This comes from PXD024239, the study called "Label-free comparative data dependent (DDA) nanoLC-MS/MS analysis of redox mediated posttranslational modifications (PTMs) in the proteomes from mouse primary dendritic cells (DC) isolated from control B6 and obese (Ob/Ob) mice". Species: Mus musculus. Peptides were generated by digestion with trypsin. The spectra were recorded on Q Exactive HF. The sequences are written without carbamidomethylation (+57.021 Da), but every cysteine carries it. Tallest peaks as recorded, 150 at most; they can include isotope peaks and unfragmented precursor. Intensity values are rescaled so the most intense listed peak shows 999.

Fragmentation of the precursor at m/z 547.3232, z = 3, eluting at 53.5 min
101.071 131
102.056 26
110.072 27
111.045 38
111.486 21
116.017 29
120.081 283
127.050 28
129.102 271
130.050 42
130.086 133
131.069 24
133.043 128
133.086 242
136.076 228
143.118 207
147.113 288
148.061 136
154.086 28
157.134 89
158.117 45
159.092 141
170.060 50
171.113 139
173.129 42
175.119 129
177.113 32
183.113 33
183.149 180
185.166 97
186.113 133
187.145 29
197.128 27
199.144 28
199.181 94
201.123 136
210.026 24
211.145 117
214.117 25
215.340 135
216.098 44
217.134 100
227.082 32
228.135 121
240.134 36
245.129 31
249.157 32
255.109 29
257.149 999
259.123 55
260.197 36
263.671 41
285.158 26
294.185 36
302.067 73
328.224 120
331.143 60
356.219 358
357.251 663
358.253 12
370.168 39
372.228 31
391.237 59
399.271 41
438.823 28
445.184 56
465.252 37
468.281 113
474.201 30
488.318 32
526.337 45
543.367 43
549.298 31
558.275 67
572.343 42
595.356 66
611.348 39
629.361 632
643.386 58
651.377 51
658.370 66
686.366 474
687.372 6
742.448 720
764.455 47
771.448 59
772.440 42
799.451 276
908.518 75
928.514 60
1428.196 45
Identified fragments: 101.071 -> immonium Q; 129.102 -> y1-H2O; 130.086 -> y1-NH3; 133.043 -> immonium C(cam); 147.113 -> y1; 260.197 -> y2; 263.671 -> b5++; 285.158 -> int. NLG; 331.143 -> int. LGC; 357.251 -> y3; 358.253 -> y3 iso1; 445.184 -> int. NLGC; 468.281 -> y4-NH3; 526.337 -> b5; 572.343 -> y5; 611.348 -> y6-H2O; 629.361 -> y6; 658.370 -> a6; 686.366 -> b6; 687.372 -> b6 iso1; 742.448 -> y7; 799.451 -> b7
Candidates, best first:
1. KINLGCLVIGSQPLK | 0.99
Mods: only the fixed ones | Error: -0.8 ppm | Explained intensity: 41% | Bonds covered: 9 of 14 | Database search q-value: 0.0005 | Specificity: one end was not made by the enzyme | Stretches of unproven order: K1-G5, S11-Q12